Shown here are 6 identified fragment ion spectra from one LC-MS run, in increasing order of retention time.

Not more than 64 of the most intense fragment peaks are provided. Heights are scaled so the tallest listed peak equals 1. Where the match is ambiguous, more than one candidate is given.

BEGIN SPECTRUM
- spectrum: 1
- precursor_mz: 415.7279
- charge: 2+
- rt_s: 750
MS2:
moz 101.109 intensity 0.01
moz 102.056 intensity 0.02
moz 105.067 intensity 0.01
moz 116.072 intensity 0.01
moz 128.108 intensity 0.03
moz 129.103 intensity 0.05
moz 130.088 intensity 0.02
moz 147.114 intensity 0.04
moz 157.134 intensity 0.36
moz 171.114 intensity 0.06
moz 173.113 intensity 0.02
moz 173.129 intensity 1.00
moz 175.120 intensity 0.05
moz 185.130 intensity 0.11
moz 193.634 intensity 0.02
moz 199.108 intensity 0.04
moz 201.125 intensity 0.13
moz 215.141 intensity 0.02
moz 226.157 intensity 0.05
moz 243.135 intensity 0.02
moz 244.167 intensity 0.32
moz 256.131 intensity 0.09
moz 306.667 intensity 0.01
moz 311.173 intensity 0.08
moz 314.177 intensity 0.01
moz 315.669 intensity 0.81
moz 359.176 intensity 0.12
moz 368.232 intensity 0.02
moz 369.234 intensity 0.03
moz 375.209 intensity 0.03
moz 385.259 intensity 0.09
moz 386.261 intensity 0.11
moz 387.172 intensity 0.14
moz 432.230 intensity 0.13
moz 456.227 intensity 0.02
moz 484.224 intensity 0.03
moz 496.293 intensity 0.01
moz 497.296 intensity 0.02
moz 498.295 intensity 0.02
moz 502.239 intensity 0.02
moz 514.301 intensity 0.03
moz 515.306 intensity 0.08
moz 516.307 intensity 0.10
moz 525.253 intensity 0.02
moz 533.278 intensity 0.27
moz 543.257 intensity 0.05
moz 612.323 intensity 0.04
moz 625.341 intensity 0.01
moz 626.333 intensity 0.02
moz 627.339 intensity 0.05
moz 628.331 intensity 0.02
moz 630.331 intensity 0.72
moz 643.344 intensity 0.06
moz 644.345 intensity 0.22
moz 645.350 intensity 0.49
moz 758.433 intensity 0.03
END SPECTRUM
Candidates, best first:
1. SIPTGMPK (high)
Fragment ions:
- K immonium, 101.11
- y1-H2O, 129.10
- y1-NH3, 130.09
- y1, 147.11
- internal PT-CO, 171.11
- a2, 173.13
- internal PT, 199.11
- b2, 201.13
- y2-H2O, 226.16
- y2, 244.17
- internal PTG, 256.13
- y6-H2O++, 306.67
- y6++, 315.67
- y3, 375.21
- internal PTGM, 387.17
- y4, 432.23
- internal PTGMP, 484.22
- y5, 533.28
- y6-H2O, 612.32
- y6, 630.33

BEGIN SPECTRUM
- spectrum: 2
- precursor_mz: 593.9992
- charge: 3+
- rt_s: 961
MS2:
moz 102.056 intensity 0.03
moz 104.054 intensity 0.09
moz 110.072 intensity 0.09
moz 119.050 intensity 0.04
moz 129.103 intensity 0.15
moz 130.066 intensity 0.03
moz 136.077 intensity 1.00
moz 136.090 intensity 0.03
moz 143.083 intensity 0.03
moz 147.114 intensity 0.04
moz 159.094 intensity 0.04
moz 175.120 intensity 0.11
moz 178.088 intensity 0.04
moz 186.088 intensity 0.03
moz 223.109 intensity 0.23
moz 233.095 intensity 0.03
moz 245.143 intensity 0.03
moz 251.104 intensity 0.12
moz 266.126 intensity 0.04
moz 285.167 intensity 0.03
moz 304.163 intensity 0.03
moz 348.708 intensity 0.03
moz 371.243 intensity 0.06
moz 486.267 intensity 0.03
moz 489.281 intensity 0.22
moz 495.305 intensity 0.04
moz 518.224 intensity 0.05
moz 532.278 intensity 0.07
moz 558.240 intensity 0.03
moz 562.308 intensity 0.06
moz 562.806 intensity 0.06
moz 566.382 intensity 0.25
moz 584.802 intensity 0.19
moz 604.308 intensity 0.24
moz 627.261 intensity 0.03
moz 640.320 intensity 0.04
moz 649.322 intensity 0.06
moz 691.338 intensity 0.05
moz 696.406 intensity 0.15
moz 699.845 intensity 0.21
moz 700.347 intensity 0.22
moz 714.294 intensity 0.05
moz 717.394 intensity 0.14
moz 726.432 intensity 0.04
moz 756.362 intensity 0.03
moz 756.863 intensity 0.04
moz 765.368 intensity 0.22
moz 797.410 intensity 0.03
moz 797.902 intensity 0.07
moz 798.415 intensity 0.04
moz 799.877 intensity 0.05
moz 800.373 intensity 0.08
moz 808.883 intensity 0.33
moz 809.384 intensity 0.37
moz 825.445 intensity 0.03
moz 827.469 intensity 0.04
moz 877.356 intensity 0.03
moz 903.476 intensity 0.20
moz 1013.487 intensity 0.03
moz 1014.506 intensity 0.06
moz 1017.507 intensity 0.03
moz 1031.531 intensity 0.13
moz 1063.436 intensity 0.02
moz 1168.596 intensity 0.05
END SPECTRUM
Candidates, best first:
1. RAIVTAGGTQEPIDPVR (fairly high)
Fragment ions:
- E immonium, 102.06
- y1, 175.12
- y6++, 348.71
- y3, 371.24
- y4, 486.27
- y11++, 584.80
- y6, 696.41
- b8, 726.43
- y7, 825.45
- b9, 827.47
- y11, 1168.60
Looks chimeric with: YSMTEHQWIDGKER/3 at m/z 593.95, with b2 251.10, y2 304.16, y4 489.28, y5 604.31, y6 717.39, b7 877.36, y7 903.48, y8 1031.53, b8 1063.44

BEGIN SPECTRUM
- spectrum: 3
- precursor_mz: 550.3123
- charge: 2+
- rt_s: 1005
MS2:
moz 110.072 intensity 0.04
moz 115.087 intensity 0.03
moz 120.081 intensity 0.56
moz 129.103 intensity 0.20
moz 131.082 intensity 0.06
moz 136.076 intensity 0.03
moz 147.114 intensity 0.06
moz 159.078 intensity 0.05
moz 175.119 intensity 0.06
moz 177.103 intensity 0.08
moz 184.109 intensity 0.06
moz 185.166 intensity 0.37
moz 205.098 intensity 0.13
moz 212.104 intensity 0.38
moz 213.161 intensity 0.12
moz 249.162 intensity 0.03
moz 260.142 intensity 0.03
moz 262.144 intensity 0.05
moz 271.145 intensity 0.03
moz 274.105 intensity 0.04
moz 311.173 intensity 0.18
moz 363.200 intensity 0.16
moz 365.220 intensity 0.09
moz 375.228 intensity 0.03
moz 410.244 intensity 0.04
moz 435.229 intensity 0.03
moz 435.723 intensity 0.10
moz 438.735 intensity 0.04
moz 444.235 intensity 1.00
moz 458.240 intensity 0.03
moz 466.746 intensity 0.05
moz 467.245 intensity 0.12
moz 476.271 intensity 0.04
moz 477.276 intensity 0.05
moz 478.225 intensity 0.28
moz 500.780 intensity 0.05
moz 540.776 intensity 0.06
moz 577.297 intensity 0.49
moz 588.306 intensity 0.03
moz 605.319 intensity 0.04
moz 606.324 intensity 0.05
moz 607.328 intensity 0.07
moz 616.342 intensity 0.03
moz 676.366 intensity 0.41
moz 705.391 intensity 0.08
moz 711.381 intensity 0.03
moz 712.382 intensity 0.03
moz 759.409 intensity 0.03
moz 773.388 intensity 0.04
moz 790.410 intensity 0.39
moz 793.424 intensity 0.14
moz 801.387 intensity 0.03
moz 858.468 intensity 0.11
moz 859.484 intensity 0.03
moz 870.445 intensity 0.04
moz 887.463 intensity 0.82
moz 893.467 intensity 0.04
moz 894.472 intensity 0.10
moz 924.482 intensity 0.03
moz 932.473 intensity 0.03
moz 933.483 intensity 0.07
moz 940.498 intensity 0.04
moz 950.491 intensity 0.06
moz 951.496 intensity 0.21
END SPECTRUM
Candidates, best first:
1. VLPNVVDTSR (high)
Fragment ions:
- y1, 175.12
- internal PN-CO, 184.11
- a2, 185.17
- internal PN, 212.10
- b2, 213.16
- internal PNV, 311.17
- y3, 363.20
- internal PNVV, 410.24
- y8-H2O++, 435.23
- y8-NH3++, 435.72
- y8++, 444.24
- y4, 478.23
- y9++, 500.78
- y5, 577.30
- y6, 676.37
- y7-NH3, 773.39
- y7, 790.41
- y8-NH3, 870.45
- y8, 887.46

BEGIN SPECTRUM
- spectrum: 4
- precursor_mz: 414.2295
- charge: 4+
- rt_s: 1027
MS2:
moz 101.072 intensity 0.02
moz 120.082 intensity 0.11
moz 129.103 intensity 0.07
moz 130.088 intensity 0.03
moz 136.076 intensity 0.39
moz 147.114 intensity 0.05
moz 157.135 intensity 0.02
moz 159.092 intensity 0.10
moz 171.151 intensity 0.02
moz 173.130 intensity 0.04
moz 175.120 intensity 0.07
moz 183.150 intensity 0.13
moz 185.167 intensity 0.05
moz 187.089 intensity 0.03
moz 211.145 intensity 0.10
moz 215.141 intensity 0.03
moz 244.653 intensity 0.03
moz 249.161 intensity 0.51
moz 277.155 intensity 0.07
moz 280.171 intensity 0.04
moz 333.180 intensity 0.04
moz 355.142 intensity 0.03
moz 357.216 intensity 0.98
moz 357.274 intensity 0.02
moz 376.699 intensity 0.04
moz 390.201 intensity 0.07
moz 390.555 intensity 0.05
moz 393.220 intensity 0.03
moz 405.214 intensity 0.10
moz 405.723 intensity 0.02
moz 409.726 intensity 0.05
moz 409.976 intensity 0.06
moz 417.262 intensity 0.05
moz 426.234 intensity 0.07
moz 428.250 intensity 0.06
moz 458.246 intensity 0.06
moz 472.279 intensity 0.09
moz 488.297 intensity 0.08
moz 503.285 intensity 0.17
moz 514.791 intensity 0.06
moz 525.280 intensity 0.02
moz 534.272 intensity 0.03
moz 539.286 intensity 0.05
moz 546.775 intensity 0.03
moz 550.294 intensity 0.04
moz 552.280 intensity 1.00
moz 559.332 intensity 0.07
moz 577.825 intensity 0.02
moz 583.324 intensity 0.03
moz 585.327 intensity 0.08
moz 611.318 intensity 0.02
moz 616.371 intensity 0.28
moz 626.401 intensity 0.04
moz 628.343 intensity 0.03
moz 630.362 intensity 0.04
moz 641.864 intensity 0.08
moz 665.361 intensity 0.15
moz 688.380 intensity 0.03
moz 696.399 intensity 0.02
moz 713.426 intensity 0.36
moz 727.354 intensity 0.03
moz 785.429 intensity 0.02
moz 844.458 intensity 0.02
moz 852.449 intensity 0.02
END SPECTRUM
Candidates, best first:
1. QGWLERVPEAANRK (high)
Fragment ions:
- a1, 101.07
- y1-H2O, 129.10
- y1-NH3, 130.09
- y1, 147.11
- W immonium, 159.09
- y4++, 244.65
- y5++, 280.17
- b3-NH3, 355.14
- b6-H2O++, 376.70
- y10+++, 390.56
- y7++, 393.22
- p-H2O++++, 409.73
- p-NH3++++, 409.98
- y3, 417.26
- b7-H2O++, 426.23
- y11+++, 428.25
- y4, 488.30
- b9-H2O++, 539.29
- y5, 559.33
- y10++, 585.33
- y11++, 641.86
- y6, 688.38
- y7, 785.43
- b7-NH3, 852.45

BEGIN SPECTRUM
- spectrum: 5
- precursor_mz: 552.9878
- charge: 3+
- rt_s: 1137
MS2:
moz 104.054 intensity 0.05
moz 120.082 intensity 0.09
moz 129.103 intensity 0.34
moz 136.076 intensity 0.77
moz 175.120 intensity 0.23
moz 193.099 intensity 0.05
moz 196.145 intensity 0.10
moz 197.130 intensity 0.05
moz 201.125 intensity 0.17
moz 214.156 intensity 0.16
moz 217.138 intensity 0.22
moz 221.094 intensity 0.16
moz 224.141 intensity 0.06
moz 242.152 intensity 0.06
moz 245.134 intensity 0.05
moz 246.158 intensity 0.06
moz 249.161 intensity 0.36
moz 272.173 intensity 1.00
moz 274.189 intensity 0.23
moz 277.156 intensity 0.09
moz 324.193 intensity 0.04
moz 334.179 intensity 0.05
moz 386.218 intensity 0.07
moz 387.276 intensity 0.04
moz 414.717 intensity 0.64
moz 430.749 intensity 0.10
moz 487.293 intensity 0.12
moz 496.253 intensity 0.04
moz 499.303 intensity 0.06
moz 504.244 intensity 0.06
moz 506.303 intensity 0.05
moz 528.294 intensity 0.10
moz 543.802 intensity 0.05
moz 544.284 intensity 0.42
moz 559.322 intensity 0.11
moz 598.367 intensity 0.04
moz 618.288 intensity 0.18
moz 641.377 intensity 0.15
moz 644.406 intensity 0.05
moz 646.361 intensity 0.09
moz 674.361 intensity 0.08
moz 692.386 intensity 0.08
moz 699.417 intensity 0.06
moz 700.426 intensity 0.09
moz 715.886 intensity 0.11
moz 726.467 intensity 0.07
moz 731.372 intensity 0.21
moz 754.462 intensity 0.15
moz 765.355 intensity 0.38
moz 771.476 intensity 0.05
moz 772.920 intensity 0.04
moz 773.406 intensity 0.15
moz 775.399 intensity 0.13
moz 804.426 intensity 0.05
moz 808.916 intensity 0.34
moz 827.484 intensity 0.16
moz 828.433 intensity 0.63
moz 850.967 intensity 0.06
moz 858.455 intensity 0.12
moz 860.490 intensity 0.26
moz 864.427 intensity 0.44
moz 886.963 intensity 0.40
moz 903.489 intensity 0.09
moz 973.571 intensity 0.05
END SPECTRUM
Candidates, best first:
1. RVGNTLLKESIGDVR (fairly high)
Fragment ions:
- b2-NH3++, 120.08
- y1, 175.12
- y2, 274.19
- b9++, 506.30
- b5, 528.29
- y5, 559.32
- b6, 641.38
- y6, 646.36
- b13++, 692.39
- a7, 726.47
- b7, 754.46
- y7, 775.40
- y8, 903.49
Looks chimeric with: LYGATVIPNR/2 at m/z 552.32, with b2 277.16, b3 334.18, y3 386.22, y4 499.30, y5 598.37, y6 699.42, y8 827.48

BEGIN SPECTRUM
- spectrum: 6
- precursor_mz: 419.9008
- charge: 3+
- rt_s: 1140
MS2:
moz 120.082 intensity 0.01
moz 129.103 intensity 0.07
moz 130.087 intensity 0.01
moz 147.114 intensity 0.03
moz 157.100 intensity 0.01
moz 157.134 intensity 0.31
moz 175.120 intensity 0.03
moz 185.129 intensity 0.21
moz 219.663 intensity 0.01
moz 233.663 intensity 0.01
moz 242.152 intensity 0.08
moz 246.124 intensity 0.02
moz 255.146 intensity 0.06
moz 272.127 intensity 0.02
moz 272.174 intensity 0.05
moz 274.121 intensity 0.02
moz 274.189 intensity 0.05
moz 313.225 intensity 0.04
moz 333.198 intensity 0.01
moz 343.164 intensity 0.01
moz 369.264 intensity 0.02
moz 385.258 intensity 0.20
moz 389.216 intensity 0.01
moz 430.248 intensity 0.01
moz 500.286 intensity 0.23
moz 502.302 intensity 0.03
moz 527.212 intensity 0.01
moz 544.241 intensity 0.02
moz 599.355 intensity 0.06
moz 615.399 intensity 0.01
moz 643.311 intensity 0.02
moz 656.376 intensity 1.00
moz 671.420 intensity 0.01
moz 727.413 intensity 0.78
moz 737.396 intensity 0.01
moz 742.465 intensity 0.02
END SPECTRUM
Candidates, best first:
1. KDGENVLLDVR (fairly high)
Fragment ions:
- y1, 175.12
- y2, 274.19
- y3, 389.22
- y4, 502.30
- b5-NH3, 527.21
- b5, 544.24
- b6, 643.31

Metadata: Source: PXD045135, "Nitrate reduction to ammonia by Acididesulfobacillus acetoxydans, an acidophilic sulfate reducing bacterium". Organism of origin: Acididesulfobacillus acetoxydans. Recorded for this sample: strain: DSM 29876; material: cells; medium: anoxic basal medium with glycerol and yeast extract; time: mid-exponential phase; treatment: nitrate as electron acceptor (20 mM nitrate). Proteins were proteolysed with trypsin. Instrument and fragmentation method: Orbitrap Exploris 480, HCD.